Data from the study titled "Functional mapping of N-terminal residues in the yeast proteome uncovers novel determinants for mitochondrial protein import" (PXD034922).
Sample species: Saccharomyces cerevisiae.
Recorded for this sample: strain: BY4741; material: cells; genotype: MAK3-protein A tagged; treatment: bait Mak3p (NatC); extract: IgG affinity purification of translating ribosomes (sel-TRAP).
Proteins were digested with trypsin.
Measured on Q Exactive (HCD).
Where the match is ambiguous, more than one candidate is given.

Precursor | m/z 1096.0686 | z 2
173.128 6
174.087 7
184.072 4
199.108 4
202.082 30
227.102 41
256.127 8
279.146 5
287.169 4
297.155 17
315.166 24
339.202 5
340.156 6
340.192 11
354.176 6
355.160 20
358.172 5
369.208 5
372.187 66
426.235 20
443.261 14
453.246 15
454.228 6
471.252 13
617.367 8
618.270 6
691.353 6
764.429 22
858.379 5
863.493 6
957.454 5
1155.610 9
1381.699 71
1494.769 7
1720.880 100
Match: NSIGVPELPEYEVFQQTLK (0.99)
Theoretical neutral mass: 2190.1208 Da | Error: +0.8 ppm | Source protein: N-alpha-acetyltransferase 35, NatC auxiliary subunit (MAK10, Q02197) | Observed mass: 2190.123 Da | Stretches of unproven order: N1-S2, P6-E7, P9-E10, Y11-E12, Q15-K19
Peak assignments:
617.367 y5+
764.429 y6+
863.493 y7+
1155.610 y9+
1381.699 y11+
691.353 y11++
1494.769 y12+
1720.880 y14+
202.082 b2+
315.166 b3+
372.187 b4+
471.252 b5+
184.072 b2-H2O+
297.155 b3-H2O+
354.176 b4-H2O+
355.160 b4-NH3+
453.246 b5-H2O+
454.228 b5-NH3+
174.087 a2+
287.169 a3+
443.261 a5+
199.108 int PE-CO
227.102 int PE
358.172 int QQT